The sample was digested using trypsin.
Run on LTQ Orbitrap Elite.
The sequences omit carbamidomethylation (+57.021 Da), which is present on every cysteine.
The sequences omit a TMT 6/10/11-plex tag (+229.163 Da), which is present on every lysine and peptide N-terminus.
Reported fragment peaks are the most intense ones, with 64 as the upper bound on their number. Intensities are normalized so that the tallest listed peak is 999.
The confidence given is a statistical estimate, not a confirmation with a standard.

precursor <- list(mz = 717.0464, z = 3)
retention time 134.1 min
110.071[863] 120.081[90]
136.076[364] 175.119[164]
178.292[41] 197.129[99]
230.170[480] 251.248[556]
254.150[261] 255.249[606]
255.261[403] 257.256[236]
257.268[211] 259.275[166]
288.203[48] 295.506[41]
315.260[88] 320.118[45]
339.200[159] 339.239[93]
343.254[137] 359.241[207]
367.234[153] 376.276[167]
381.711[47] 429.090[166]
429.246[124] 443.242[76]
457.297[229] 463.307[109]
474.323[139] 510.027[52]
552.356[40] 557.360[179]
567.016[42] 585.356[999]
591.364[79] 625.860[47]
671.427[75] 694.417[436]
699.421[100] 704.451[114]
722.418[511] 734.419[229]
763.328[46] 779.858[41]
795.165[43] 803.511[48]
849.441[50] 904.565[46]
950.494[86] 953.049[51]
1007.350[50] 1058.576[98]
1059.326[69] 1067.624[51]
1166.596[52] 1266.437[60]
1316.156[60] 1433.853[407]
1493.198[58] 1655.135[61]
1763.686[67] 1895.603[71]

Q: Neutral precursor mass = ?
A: 2148.117 Da, found by subtracting 1.00728 from the m/z and multiplying the difference by 3.

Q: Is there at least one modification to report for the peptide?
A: No, there is none to report.

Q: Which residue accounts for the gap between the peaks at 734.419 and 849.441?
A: The step is 115.022; aspartate (D) has residue mass 115.027 and matches it.

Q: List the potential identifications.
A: LNQHYVNTTDFLDAIR, probability 0.99

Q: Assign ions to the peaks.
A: 110.071: immonium H, 120.081: immonium F, 136.076: immonium Y, 175.119: y(1), 230.170: tag ion, 288.203: y(2), 315.260: a(1), 343.254: b(1), 359.241: y(3), 443.242: b(5)++, 457.297: b(2), 557.360: a(3), 585.356: b(3), 694.417: a(4), 722.418: b(4), 734.419: y(6), 849.441: y(7), 950.494: y(8)

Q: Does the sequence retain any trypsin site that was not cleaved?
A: Missed cleavages: none.

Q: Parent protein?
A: Isocitrate dehydrogenase [NADP] (A0A3Q2DA04), residues 429 to 444.